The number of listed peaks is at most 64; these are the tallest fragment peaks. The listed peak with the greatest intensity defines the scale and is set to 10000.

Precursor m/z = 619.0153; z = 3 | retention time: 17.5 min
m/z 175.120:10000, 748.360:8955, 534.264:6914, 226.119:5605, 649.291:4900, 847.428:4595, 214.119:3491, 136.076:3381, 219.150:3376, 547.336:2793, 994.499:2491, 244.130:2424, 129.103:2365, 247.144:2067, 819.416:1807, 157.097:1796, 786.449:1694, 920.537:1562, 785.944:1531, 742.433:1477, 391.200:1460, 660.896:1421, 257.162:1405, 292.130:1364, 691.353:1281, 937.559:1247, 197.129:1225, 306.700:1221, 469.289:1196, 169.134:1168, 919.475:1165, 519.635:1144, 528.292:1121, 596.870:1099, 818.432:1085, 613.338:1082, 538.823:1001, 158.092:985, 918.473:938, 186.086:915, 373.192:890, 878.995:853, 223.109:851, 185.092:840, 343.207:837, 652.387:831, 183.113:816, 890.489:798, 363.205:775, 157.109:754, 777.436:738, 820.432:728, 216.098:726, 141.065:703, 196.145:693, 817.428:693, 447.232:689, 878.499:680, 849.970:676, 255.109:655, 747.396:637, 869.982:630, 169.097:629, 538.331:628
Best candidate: RVGGASYQVPVEIRPAR
ID confidence: uncertain, 60%
Next best: VGGASYQVPVEIRPARR (uncertain, 40%)
More than one peptide fits the precursor and some of the fragments.
Observed mass: 1854.024 Da
What each peak is under the best match: 136.076 -> imm. Y, 157.109 -> y1-H2O, 158.092 -> y1-NH3, 175.120 -> y1, 186.086 -> int(GGA), 214.119 -> int(VGG), 216.098 -> int(GAS), 306.700 -> y5 2+, 343.207 -> y3, 469.289 -> y8 2+, 528.292 -> b6, 613.338 -> prec-NH3 3+, 691.353 -> b7, 819.416 -> b8, 849.970 -> y16 2+, 890.489 -> a9, 918.473 -> b9, 920.537 -> y8-NH3, 937.559 -> y8
Probably mixed in: GSVFVVDSGNTR, charge 2, m/z 619.31; its peaks: 244.130 -> b3, 391.200 -> b4, 447.232 -> y4, 534.264 -> y5, 649.291 -> y6, 748.360 -> y7, 847.428 -> y8, 994.499 -> y9

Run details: Sample origin: Nitrospira moscoviensis. Enzymatic digestion was performed using trypsin. Instrument | Q Exactive.